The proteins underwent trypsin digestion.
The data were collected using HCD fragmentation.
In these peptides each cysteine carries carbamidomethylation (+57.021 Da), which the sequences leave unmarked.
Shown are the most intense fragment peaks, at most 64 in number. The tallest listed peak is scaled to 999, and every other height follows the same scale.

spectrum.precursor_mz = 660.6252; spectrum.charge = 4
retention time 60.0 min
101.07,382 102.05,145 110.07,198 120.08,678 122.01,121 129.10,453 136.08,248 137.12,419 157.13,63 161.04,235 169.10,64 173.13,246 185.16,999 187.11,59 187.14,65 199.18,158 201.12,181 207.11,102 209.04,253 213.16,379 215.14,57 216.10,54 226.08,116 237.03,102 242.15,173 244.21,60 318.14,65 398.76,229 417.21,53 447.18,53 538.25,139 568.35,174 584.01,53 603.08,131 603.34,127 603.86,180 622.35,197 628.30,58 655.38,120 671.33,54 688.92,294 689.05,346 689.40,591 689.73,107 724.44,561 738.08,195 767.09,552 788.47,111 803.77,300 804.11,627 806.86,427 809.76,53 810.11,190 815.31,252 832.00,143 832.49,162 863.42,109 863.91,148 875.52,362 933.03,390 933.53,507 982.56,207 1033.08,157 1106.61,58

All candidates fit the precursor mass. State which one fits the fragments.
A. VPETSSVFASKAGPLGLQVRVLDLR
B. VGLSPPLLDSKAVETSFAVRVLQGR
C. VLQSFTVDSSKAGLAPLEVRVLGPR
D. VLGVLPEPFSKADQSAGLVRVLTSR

The peptide is VLQSFTVDSSKAGLAPLEVRVLGPR (C). b and y ions matched to peaks: 0 for A, 0 for B, 19 for C and 3 for D.

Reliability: 99%
Ions assigned:
* 101.07 = immonium Q
* 102.05 = immonium E
* 120.08 = immonium F
* 169.10 = internal AP
* 173.13 = internal TV-CO
* 185.16 = a2
* 201.12 = internal TV
* 213.16 = b2
* 216.10 = internal QS
* 242.15 = internal LQ
* 398.76 = y7^2
* 568.35 = y10^2
* 584.01 = y17^3
* 603.86 = y11^2
* 622.35 = y18^3
* 655.38 = y19^3
* 688.92 = y13^2
* 689.05 = y20^3
* 724.44 = y14^2
* 738.08 = y21^3
* 767.09 = y22^3
* 788.47 = y15^2
* 809.76 = y23^3
* 832.00 = y16^2
* 832.49 = y16^2 M+1
* 875.52 = y17^2
* 933.03 = y18^2
* 933.53 = y18^2 M+1
* 982.56 = y19^2
* 1033.08 = y20^2
* 1106.61 = y21^2